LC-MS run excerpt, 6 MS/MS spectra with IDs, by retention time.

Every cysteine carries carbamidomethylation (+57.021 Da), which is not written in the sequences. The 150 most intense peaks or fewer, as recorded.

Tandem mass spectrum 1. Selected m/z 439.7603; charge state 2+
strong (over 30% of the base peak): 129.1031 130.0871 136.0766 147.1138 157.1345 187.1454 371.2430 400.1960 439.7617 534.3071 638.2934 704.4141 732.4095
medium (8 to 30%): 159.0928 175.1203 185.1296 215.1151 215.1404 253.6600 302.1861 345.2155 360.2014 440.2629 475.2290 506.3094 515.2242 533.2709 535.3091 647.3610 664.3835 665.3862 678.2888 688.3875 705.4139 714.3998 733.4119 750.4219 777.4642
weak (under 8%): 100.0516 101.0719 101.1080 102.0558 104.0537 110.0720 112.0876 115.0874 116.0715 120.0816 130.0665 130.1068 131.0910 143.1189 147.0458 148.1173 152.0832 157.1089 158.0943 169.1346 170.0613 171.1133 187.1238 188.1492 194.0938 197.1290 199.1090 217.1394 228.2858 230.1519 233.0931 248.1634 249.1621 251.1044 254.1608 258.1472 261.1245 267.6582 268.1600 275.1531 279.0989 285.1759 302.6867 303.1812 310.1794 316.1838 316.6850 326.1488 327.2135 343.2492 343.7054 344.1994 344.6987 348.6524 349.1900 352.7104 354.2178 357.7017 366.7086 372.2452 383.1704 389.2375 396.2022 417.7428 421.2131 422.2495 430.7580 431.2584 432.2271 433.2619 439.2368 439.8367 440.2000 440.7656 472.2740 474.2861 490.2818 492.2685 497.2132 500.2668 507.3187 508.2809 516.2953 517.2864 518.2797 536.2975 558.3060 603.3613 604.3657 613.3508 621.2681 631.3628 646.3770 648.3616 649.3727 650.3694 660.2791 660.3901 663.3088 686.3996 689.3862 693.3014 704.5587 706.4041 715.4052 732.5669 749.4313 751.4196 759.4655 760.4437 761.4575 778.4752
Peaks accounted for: 147.1138 -> y1 +K, 248.1634 -> y2 +T, 345.2155 -> y3 +P, 508.2809 -> y4 +Y, 664.3835 -> y5 +R, 777.4642 -> y6 +L, 389.2375 -> y6++, 215.1404 -> b2 +TL, 371.2430 -> b3 +R, 534.3071 -> b4 +Y, 267.6582 -> b4++, 631.3628 -> b5 +P, 316.1838 -> b5++, 732.4095 -> b6 +T, 366.7086 -> b6++, 129.1031 -> y1-H2O, 130.0871 -> y1-NH3, 230.1519 -> y2-H2O, 646.3770 -> y5-H2O, 647.3610 -> y5-NH3, 760.4437 -> y6-NH3, 197.1290 -> b2-H2O, 354.2178 -> b3-NH3, 516.2953 -> b4-H2O, 517.2864 -> b4-NH3, 613.3508 -> b5-H2O, 714.3998 -> b6-H2O, 357.7017 -> b6-H2O++, 187.1454 -> a2, 343.2492 -> a3, 506.3094 -> a4, 704.4141 -> a6, 430.7580 -> precursor-H2O++, 439.7617 -> precursor++, 171.1133 -> int. PT-CO, 199.1090 -> int. PT, 261.1245 -> int. YP, 433.2619 -> int. LRY, 518.2797 -> int. RYPT, 101.1080 -> immonium K, 112.0876 -> immonium R-NH3, 136.0766 -> immonium Y, 130.1068 -> y1-H2O 13C, 131.0910 -> y1-NH3 13C, 148.1173 -> y1 13C, 188.1492 -> a2 13C, 268.1600 -> b4++ 13C, 316.6850 -> b5++ 13C, 372.2452 -> b3 13C, 431.2584 -> precursor-H2O++ 13C, 440.2629 -> precursor++ 13C, 440.7656 -> precursor++ 13C2, 535.3091 -> b4 13C, 648.3616 -> y5-NH3 13C, 665.3862 -> y5 13C, 705.4139 -> a6 13C, 715.4052 -> b6-H2O 13C, 733.4119 -> b6 13C
Proposed peptide: TLRYPTK 0.99
Calculated mass: 877.5022 Da
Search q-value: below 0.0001
Order not shown by the fragments: none

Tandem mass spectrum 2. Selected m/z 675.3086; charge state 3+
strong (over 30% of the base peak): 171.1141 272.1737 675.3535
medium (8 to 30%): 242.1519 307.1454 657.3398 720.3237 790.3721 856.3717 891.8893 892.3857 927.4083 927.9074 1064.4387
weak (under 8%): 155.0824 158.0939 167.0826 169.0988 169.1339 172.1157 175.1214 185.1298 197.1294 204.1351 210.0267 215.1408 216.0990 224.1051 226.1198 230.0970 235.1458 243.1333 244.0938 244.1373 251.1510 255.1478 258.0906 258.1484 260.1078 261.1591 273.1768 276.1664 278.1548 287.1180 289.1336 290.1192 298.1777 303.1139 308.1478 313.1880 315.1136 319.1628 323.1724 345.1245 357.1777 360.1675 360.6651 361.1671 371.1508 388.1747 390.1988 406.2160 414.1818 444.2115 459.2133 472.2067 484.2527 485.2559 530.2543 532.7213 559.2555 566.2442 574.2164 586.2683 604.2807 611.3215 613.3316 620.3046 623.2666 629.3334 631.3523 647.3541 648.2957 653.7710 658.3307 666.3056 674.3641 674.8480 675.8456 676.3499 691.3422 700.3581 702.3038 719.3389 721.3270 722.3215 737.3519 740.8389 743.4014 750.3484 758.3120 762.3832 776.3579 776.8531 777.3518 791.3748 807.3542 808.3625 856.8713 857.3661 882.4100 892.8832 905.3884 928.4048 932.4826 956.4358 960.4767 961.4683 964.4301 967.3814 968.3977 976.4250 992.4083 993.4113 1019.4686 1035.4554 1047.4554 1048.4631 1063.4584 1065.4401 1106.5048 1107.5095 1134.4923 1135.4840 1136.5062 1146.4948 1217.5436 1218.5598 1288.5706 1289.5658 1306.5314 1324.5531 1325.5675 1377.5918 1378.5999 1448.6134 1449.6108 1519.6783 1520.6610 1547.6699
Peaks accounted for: 307.1454 -> y2 +CK, 406.2160 -> y3 +V, 566.2442 -> y4 +C, 623.2666 -> y5 +G, 720.3237 -> y6 +P, 360.6651 -> y6++, 807.3542 -> y7 +S, 967.3814 -> y8 +C, 1064.4387 -> y9 +P, 532.7213 -> y9++, 1324.5531 -> y11 +PY, 740.8389 -> y12++ +R, 776.3579 -> y13++ +A, 856.3717 -> y14++ +C, 891.8893 -> y15++ +A, 927.4083 -> y16++ +A, 171.1141 -> b2 +AV, 242.1519 -> b3 +A, 313.1880 -> b4 +A, 700.3581 -> b7 +CAR, 960.4767 -> b9 +PY, 1217.5436 -> b11 +PC, 289.1336 -> y2-H2O, 290.1192 -> y2-NH3, 1306.5314 -> y11-H2O, 653.7710 -> y11-H2O++, 390.1988 -> b8-H2O++, 932.4826 -> a9, 155.0824 -> int. PG, 230.0970 -> int. PC-CO, 258.0906 -> int. PC, 260.1078 -> int. CV, 303.1139 -> int. AAC, 315.1136 -> int. PGC, 345.1245 -> int. PCS, 414.1818 -> int. PGCV, 459.2133 -> int. ACAR, 574.2164 -> int. PGCVC, 172.1157 -> b2 13C, 308.1478 -> y2 13C, 361.1671 -> y6++ 13C, 721.3270 -> y6 13C, 776.8531 -> y13++ 13C, 777.3518 -> y13++ 13C2, 808.3625 -> y7 13C, 856.8713 -> y14++ 13C, 857.3661 -> y14++ 13C2, 892.3857 -> y15++ 13C, 892.8832 -> y15++ 13C2, 927.9074 -> y16++ 13C, 928.4048 -> y16++ 13C2, 1065.4401 -> y9 13C, 1325.5675 -> y11 13C
Proposed peptide: AVAACARPYPCSPGCVCK 0.99
Calculated mass: 2022.8896 Da
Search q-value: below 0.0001
Order not shown by the fragments: A1-V2, P8-Y9, C17-K18

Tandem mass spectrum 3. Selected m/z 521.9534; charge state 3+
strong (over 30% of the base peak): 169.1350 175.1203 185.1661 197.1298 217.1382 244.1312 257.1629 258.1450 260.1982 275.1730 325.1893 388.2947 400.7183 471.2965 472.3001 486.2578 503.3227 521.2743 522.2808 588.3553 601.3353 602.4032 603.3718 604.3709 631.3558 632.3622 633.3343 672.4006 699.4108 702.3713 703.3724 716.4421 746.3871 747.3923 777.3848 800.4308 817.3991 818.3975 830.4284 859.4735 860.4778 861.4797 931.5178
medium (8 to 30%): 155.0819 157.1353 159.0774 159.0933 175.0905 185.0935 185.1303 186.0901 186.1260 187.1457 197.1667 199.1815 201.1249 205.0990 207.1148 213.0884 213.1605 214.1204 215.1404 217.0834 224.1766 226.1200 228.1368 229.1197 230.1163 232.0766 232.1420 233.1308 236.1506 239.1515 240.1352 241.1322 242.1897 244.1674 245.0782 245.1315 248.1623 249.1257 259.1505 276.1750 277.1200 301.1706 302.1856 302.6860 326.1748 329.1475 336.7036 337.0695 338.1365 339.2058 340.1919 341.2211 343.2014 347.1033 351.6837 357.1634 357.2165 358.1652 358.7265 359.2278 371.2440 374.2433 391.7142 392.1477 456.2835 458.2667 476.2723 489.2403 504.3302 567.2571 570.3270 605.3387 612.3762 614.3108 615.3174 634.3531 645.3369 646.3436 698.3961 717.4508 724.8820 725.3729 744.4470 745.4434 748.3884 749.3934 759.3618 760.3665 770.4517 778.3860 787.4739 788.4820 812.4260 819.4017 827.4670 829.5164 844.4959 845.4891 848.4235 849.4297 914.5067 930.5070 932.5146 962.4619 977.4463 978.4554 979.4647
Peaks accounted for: 260.1982 -> y2 +LK, 388.2947 -> y3 +K, 503.3227 -> y4 +D, 716.4421 -> y6 +NV, 358.7265 -> y6++, 787.4739 -> y7 +A, 844.4959 -> y8 +G, 931.5178 -> y9 +S, 242.1897 -> b2 +KL, 357.2165 -> b3 +D, 486.2578 -> b4 +E, 633.3343 -> b5 +F, 777.3848 -> b7 +SG, 848.4235 -> b8 +A, 962.4619 -> b9 +N, 699.4108 -> y6-NH3, 770.4517 -> y7-NH3, 827.4670 -> y8-NH3, 914.5067 -> y9-NH3, 224.1766 -> b2-H2O, 339.2058 -> b3-H2O, 340.1919 -> b3-NH3, 615.3174 -> b5-H2O, 351.6837 -> b6-H2O++, 759.3618 -> b7-H2O, 458.2667 -> a4, 605.3387 -> a5, 749.3934 -> a7, 329.1475 -> int. NVD, 343.2014 -> int. VDK, 358.1652 -> int. LDE, 392.1477 -> int. DEF, 456.2835 -> int. VDKL, 504.3302 -> y4 13C, 717.4508 -> y6 13C, 760.3665 -> b7-H2O 13C, 778.3860 -> b7 13C, 788.4820 -> y7 13C, 849.4297 -> b8 13C, 932.5146 -> y9 13C
Proposed peptide: KLDEFSGANVDKLK 0.99
Calculated mass: 1562.8304 Da
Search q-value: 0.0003
Protein match: Thioredoxin (778509, A0FDR1)
Position in protein: 86-99
Order not shown by the fragments: K1-L2, L13-K14
Likely co-fragmented peptide: ITRPYLDACPVQK, 3+, precursor 520.95. Ions: 215.1404 -> b2, 275.1730 -> y2, 371.2440 -> b3, 374.2433 -> y3, 471.2965 -> y4, 702.3713 -> y6, 744.4470 -> b6, 817.3991 -> y7, 859.4735 -> b7, 930.5070 -> b8

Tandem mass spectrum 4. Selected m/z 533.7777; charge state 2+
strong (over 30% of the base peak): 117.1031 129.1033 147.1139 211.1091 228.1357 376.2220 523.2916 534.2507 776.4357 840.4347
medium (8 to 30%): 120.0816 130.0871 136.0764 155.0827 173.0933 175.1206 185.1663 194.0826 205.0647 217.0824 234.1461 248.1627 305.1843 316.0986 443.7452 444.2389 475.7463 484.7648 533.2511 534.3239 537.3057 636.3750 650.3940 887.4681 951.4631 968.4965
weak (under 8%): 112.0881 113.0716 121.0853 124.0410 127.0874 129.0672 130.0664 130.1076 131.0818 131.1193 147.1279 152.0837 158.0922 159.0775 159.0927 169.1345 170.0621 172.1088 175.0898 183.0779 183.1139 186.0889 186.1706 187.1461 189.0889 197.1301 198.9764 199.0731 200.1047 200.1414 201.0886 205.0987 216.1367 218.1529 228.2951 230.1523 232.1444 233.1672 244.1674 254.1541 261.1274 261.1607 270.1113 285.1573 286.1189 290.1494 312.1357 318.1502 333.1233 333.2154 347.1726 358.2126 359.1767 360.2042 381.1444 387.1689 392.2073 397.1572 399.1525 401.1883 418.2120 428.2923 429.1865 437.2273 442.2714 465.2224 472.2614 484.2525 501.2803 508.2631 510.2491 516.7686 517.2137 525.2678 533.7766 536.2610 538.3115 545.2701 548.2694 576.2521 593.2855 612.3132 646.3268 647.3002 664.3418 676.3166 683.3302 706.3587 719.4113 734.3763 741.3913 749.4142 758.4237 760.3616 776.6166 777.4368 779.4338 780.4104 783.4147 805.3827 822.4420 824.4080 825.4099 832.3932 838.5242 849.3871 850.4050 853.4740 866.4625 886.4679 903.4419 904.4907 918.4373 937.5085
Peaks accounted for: 147.1139 -> y1 +K, 234.1461 -> y2 +S, 333.2154 -> y3 +V, 537.3057 -> y5 +GF, 650.3940 -> y6 +I, 779.4338 -> y7 +E, 866.4625 -> y8 +S, 937.5085 -> y9 +A, 201.0886 -> b2 +EA, 129.1033 -> y1-H2O, 130.0871 -> y1-NH3, 216.1367 -> y2-H2O, 183.0779 -> b2-H2O, 270.1113 -> b3-H2O, 399.1525 -> b4-H2O, 173.0933 -> a2, 525.2678 -> precursor-NH3++, 533.7766 -> precursor++, 120.0816 -> immonium F, 121.0853 -> immonium F 13C, 130.1076 -> y1-H2O 13C, 538.3115 -> y5 13C
Proposed peptide: EASEIGFVSK 0.90
Calculated mass: 1065.5342 Da
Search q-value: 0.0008
Protein match: Delta(3,5)-Delta(2,4)-dienoyl-CoA isomerase, mitochondrial (A0A8R1WHR0)
Position in protein: 216-225
Order not shown by the fragments: G6-F7
Likely co-fragmented peptide: VQGM(+15.99)LFAGTK, 2+, precursor 534.28. Ions: 228.1357 -> b2, 248.1627 -> y2, 285.1573 -> b3, 305.1843 -> y3, 376.2220 -> y4, 523.2916 -> y5, 636.3750 -> y6, 783.4147 -> y7, 840.4347 -> y8, 968.4965 -> y9

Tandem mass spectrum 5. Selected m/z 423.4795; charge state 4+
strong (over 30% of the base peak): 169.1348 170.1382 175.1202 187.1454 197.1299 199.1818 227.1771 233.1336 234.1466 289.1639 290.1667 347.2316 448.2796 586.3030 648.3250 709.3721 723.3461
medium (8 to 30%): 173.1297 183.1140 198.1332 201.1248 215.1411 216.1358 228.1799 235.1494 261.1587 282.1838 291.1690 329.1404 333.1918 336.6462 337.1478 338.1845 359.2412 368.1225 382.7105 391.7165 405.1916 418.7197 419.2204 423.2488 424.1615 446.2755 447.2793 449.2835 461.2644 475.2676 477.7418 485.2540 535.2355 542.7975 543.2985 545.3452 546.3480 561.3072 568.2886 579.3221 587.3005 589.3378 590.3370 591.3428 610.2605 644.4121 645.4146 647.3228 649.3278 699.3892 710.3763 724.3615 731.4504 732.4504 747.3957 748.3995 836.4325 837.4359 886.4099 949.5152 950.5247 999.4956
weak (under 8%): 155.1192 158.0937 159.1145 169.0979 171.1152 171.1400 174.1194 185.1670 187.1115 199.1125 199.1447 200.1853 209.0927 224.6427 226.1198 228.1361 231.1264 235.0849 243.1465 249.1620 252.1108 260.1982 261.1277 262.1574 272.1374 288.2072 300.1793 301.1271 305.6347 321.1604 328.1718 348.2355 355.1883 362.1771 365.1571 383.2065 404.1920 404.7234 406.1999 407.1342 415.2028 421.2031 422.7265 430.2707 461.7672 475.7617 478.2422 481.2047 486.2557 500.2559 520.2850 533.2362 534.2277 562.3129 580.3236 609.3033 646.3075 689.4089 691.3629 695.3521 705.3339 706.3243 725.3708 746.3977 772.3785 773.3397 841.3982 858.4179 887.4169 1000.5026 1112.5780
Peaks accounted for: 234.1466 -> y2 +SK, 347.2316 -> y3 +L, 174.1194 -> y3++, 448.2796 -> y4 +T, 224.6427 -> y4++, 579.3221 -> y5 +M, 227.1771 -> b2 +II, 836.4325 -> b7, 418.7197 -> b7++, 949.5152 -> b8 +L, 1112.5780 -> b9 +Y, 216.1358 -> y2-H2O, 430.2707 -> y4-H2O, 561.3072 -> y5-H2O, 199.1818 -> a2, 368.1225 -> int. HDD, 481.2047 -> int. HDDL, 200.1853 -> a2 13C, 228.1799 -> b2 13C, 235.1494 -> y2 13C, 348.2355 -> y3 13C, 419.2204 -> b7++ 13C, 449.2835 -> y4 13C, 562.3129 -> y5-H2O 13C, 580.3236 -> y5 13C, 837.4359 -> b7 13C, 950.5247 -> b8 13C
Proposed peptide: IINKHDDLYMTLSK 0.99
Calculated mass: 1689.8760 Da
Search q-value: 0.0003
Order not shown by the fragments: N3-D7, S13-K14

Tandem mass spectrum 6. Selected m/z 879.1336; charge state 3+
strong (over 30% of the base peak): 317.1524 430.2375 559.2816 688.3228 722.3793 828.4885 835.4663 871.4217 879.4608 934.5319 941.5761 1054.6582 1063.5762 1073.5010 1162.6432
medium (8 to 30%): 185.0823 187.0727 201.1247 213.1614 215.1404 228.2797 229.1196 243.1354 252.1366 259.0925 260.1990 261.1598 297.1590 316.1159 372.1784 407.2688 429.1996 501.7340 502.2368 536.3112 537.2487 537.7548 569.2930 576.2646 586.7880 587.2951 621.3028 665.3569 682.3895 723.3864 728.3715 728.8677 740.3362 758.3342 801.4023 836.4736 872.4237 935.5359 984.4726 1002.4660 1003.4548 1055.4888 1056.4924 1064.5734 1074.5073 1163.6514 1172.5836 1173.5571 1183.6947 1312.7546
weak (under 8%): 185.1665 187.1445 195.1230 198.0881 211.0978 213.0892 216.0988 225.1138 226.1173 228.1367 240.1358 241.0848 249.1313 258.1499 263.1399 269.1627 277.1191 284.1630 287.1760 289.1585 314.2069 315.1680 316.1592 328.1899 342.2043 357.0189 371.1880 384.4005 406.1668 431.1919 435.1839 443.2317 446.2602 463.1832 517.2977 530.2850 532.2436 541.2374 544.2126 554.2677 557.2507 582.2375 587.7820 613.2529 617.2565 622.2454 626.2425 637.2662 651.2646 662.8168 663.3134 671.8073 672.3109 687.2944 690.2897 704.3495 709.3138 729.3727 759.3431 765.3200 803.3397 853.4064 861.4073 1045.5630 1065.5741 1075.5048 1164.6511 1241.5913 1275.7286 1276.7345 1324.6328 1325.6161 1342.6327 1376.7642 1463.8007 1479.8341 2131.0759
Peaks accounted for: 260.1990 -> y2 +LK, 407.2688 -> y3 +F, 536.3112 -> y4 +E, 665.3569 -> y5 +E, 722.3793 -> y6 +G, 835.4663 -> y7 +L, 934.5319 -> y8 +V, 1063.5762 -> y9 +E, 1162.6432 -> y10 +V, 1275.7286 -> y11 +L, 1376.7642 -> y12 +T, 1463.8007 -> y13 +S, 216.0988 -> b3 +AGS, 315.1680 -> b4 +V, 443.2317 -> b5 +Q, 687.2944 -> b7 +ED, 758.3342 -> b8 +A, 871.4217 -> b9 +L, 1002.4660 -> b10 +M, 1073.5010 -> b11 +A, 1172.5836 -> b12 +V, 1045.5630 -> y9-H2O, 198.0881 -> b3-H2O, 297.1590 -> b4-H2O, 554.2677 -> b6-H2O, 740.3362 -> b8-H2O, 853.4064 -> b9-H2O, 1055.4888 -> b11-H2O, 1241.5913 -> b13-H2O, 1342.6327 -> b14-H2O, 287.1760 -> a4, 314.2069 -> int. TLV, 316.1159 -> int. EDA, 328.1899 -> int. VEV, 342.2043 -> int. LVE, 406.1668 -> int. EEF, 429.1996 -> int. EDAL, 463.1832 -> int. GEEF, 723.3864 -> y6 13C, 759.3431 -> b8 13C, 836.4736 -> y7 13C, 872.4237 -> b9 13C, 935.5359 -> y8 13C, 1056.4924 -> b11-H2O 13C, 1064.5734 -> y9 13C, 1065.5741 -> y9 13C2, 1074.5073 -> b11 13C, 1075.5048 -> b11 13C2, 1163.6514 -> y10 13C, 1164.6511 -> y10 13C2, 1276.7345 -> y11 13C
Proposed peptide: AGSVQEDALMAVSTLVEVLGEEFLK 0.90
Calculated mass: 2634.3462 Da
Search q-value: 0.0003
Order not shown by the fragments: A1-S3, E6-D7, L24-K25

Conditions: The sample was taken from Bombyx mori. Conditions of this sample: material: whole animal; time: egg, freshly laid (white); stage: egg. Proteins were subjected to digestion with trypsin. These are HCD spectra acquired on Orbitrap Exploris 480.